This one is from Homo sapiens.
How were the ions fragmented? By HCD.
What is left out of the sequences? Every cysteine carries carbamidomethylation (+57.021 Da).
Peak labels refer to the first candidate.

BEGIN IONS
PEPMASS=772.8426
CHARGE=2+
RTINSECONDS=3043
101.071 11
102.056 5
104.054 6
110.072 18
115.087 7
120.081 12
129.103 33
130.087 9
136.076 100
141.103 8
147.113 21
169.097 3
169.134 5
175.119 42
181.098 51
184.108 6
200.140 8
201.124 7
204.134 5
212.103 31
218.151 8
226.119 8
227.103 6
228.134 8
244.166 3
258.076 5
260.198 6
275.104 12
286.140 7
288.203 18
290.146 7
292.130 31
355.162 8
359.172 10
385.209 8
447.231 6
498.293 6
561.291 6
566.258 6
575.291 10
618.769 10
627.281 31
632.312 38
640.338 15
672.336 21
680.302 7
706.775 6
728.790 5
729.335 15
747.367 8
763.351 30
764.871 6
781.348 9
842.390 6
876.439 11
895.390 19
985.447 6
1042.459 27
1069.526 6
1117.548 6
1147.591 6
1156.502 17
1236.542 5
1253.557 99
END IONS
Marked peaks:
Q immonium	101.071
E immonium	102.056
F immonium	120.081
Y immonium	136.076
y1	175.119
int PN-CO	184.108
int PN	212.103
int QP	226.119
b2-NH3	275.104
y2	290.146
b2	292.130
int PNF	359.172
y4	566.258
y10-NH3++	618.769
y10++	627.281
y5	680.302
y6	781.348
y7	895.390
y8	1042.459
y9	1156.502
y10	1253.557
Putative peptide: YQPNFNTNFEDR (confidence 0.99)
Modifications: none | Formula: C68H93N19O23 | Precursor error: +1.0 ppm | Protein: Cytoplasmic FMR1-interacting protein 1 (CYFIP1, Q7L576) | Position in protein: 38-49 | Species: Homo sapiens | Observed mass: 1543.671 Da | Order not shown by the fragments: Y1-Q2, F9-E10